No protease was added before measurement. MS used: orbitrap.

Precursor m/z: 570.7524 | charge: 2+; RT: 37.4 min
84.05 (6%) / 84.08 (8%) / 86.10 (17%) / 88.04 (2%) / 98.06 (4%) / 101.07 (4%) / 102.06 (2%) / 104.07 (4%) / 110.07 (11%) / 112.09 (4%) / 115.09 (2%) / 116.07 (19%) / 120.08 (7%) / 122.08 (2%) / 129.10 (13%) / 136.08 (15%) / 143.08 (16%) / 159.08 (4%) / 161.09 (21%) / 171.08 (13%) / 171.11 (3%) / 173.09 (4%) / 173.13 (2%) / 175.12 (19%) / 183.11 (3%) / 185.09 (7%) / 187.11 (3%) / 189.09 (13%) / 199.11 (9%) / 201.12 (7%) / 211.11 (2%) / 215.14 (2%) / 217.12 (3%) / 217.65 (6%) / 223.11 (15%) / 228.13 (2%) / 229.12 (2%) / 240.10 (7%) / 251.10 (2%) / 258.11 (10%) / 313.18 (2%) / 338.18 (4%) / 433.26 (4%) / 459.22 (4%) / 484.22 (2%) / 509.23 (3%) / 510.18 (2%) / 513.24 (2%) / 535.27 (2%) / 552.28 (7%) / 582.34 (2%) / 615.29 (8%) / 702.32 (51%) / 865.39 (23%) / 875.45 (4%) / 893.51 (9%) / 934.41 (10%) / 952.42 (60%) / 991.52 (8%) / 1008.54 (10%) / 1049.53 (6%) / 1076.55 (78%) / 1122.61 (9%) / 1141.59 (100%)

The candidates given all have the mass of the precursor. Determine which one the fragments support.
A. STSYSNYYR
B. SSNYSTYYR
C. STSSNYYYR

Candidate A. Compare the matched b and y ions: 7 for A, 2 for B and 5 for C.

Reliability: 99%
Fragment matches: 112.09: R-NH3 immonium; 136.08: Y immonium; 161.09: a2; 171.08: b2-H2O; 175.12: y1; 189.09: b2; 258.11: b3-H2O; 338.18: y2; 484.22: y3-NH3; 615.29: y4; 702.32: y5; 865.39: y6; 934.41: y7-H2O; 952.42: y7